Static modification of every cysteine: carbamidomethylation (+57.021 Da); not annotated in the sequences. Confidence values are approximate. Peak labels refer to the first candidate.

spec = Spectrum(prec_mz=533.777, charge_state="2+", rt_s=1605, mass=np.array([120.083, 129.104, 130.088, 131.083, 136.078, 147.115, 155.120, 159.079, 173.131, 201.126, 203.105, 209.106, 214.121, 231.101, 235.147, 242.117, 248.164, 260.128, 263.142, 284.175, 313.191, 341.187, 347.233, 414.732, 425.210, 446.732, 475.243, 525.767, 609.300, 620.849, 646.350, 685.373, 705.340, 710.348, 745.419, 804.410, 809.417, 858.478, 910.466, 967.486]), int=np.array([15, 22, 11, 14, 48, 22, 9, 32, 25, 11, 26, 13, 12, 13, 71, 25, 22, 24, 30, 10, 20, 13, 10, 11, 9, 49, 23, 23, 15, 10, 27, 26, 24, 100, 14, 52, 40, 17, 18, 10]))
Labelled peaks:
y1-H2O: 129.10
y1-NH3: 130.09
immonium Y: 136.08
y1: 147.12
a2: 235.15
b2: 263.14
y2: 284.18
y6: 705.34
y7: 804.41
Interpretation: YVVGNSYHK
How sure: 98%
PTMs: none; Formula: C49H71N13O14; Calculated monoisotopic mass: 1065.5243 Da; Explained intensity: 30%; Bond coverage: 4 of 8; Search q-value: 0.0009; Taxon: Carnobacterium maltaromaticum; Order not fixed by the main ion series: Y1-V2, G4-Y7
Probable co-eluting peptide: TGTVTM[Oxidation]DVTK (2+), giving b2 159.08, y2 248.16, b3 260.13, y3 347.23, y5 609.30, y6 710.35, y7 809.42, y8 910.47, y9 967.49

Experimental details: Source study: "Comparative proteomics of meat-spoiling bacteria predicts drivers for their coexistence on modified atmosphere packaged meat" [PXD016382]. Conditions of this sample: material: bacterial cells; medium: meat simulation medium; time: exponential growth phase. Enzyme used for proteolysis: trypsin. MS instrument: Q Exactive HF-X | fragmentation: HCD.